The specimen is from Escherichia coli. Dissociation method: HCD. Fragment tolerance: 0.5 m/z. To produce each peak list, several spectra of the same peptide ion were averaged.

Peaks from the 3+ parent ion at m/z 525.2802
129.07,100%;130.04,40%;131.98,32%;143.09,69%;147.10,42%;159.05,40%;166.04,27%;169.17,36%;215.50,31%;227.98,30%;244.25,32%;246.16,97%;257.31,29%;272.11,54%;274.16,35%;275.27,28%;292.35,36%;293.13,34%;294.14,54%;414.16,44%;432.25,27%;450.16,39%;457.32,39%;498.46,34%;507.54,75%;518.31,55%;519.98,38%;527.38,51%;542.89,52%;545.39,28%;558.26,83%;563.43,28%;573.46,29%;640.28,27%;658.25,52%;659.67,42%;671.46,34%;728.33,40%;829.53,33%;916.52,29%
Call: SWTGLISTGITYKF
Probability correct: 0.99
Modifications: none
Calculated mass: 1572.8188 Da
Source protein: MltA-interacting protein (mipA, P0A908)
Protein positions: 235-248
Protein's organism: Escherichia coli
Order not fixed by the main ion series: S1-W2, T3-G4
Peak identities: 166.04 -> y1 +F | 294.14 -> y2 +K | 457.32 -> y3 +Y | 558.26 -> y4 +T | 671.46 -> y5 +I | 728.33 -> y6 +G | 829.53 -> y7 +T | 916.52 -> y8 +S | 274.16 -> b2 +SW | 432.25 -> b4 +TG | 545.39 -> b5 +L | 658.25 -> b6 +I | 640.28 -> b6-H2O | 246.16 -> a2 | 159.05 -> imm W